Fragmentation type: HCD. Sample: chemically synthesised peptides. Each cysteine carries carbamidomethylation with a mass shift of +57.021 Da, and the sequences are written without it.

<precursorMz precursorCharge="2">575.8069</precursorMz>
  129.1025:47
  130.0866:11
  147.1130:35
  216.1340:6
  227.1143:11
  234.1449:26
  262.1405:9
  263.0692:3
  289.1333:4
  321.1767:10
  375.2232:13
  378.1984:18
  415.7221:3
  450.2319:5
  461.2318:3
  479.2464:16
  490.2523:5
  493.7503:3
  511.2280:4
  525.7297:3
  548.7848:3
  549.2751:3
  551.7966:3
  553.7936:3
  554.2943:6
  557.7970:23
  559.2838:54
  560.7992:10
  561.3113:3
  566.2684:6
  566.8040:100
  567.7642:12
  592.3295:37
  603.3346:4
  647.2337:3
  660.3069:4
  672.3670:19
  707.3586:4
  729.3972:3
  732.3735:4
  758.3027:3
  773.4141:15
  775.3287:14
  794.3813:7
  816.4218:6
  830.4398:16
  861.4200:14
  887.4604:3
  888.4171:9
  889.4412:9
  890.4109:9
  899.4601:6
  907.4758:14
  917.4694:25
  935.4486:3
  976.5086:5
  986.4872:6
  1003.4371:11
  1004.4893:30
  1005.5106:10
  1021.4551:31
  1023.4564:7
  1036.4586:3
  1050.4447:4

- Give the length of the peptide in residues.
  Peptide length = 11 residues.

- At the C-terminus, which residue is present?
  Lysine [K].

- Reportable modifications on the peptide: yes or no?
  Negative.

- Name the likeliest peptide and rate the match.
  SRLSDITGSSK
Match probability: 0.99
Other possibilities: n/a

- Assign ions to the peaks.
  p-H2O(2+) (566.8040) | b5 (559.2838) | y1-H2O (129.1025) | y6 (592.3295) | y1 (147.1130) | y2 (234.1449) | b9 (917.4694) | b6 (672.3670) | y4 (378.1984) | y5 (479.2464) | b8 (830.4398) | b7 (773.4141) | y9 (907.4758) | y1-NH3 (130.0866) | b2-NH3 (227.1143) | y3 (321.1767) | b9-H2O (899.4601) | y2-H2O (216.1340) | b10-H2O (986.4872) | b9-H2O(2+) (450.2319) | y7 (707.3586) | b8(2+) (415.7221) | b10-H2O(2+) (493.7503) | y5-H2O (461.2318)

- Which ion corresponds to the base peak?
  Ion p-H2O(2+) is the peak at m/z 566.8040: the whole peptide after loss of water.

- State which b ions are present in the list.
  b5, b6, b7, b8 and b9.

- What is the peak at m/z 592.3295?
  m/z 592.3295 = y6; the last 6 residues (ITGSSK), charge 1+.

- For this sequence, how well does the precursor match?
  By calculation the m/z is 575.8068, which means an error of +0.2 ppm.